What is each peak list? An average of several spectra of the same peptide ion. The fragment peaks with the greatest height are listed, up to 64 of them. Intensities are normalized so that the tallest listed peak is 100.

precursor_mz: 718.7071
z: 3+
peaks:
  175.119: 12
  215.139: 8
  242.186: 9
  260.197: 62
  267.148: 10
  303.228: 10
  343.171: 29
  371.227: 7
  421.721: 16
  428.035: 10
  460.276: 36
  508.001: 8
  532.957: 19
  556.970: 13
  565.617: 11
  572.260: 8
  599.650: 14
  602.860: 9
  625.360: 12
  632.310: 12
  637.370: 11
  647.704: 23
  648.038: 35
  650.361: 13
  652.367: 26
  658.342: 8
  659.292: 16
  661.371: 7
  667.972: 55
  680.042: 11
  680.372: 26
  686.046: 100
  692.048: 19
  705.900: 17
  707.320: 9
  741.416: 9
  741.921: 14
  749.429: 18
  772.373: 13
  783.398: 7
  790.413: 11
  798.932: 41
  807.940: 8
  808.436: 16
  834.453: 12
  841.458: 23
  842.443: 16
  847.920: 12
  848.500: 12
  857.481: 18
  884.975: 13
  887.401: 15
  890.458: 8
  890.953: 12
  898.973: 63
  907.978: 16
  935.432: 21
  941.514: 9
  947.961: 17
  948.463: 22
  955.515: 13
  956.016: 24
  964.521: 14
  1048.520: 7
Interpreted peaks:
260.197 y2 +LK
460.276 y4 +AE
783.398 y7 +HAD
680.372 y18(3+)
343.171 b3 +DAR
650.361 b6 +PPL
749.429 b7 +V
848.500 b8 +V
602.860 b11(2+) +ISR
790.413 b14(2+) +S(+79.97)HA
847.920 b15(2+) +D
947.961 b17(2+) +AE
242.186 y2-H2O
371.227 y3-H2O
857.481 y16-H3PO4(2+)
637.370 b12-H3PO4(2+)
705.900 b13-H3PO4(2+)
741.416 b14-H3PO4(2+)
798.932 b15-H3PO4(2+)
834.453 b16-H3PO4(2+)
898.973 b17-H3PO4(2+)
955.515 b18-H3PO4(2+)
686.046 precursor-H3PO4(3+)
741.921 b14-H3PO4(2+) 13C
948.463 b17(2+) 13C
956.016 b18-H3PO4(2+) 13C
Peptide call: DARPPLVVISRS(+79.97)HADAELK
Assignment confidence: moderate, 75%
Also possible: DARPPLVVIS(+79.97)RSHADAELK - very low, 25%
Positional isomers that this scan does not fully resolve.
Species: Escherichia coli

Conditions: The sample originates from Escherichia coli. Note that fragmentation was by HCD.